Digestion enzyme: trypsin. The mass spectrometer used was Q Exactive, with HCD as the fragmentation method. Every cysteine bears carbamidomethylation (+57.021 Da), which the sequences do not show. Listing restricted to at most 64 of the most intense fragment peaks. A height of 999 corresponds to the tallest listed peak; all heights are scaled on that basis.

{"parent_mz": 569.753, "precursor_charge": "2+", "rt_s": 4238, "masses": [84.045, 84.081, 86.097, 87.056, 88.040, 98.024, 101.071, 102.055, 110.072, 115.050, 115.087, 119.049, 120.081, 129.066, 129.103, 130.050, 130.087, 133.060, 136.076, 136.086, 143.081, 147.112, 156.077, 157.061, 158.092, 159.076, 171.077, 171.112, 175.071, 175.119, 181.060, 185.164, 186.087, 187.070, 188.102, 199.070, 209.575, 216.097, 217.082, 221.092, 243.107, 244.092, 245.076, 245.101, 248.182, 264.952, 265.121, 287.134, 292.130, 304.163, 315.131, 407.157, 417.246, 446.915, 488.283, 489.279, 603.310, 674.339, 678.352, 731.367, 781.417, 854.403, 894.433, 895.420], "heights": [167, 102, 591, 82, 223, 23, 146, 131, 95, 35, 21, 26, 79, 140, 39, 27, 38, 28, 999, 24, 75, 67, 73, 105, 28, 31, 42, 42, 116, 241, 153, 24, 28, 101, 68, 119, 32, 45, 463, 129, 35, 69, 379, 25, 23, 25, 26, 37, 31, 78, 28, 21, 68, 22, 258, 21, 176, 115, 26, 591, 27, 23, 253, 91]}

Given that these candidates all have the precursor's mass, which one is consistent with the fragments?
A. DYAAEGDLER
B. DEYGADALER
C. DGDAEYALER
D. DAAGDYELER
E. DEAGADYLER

Best fit: B

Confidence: very strong
Fragment ions:
immonium E-H2O	84.045
immonium L/I	86.097
a1	88.040
int. GA-CO	101.071
immonium E	102.055
int. GA	129.066
immonium Y	136.076
y1-NH3	158.092
int. AD-CO	159.076
y1	175.119
int. AD	187.070
a2	217.082
int. YG	221.092
int. GAD	244.092
b2	245.076
y2-NH3	287.134
int. YGA	292.130
y2	304.163
int. GADA	315.131
int. YGAD	407.157
y3	417.246
y4	488.283
y5	603.310
y6	674.339
y7	731.367
y8	894.433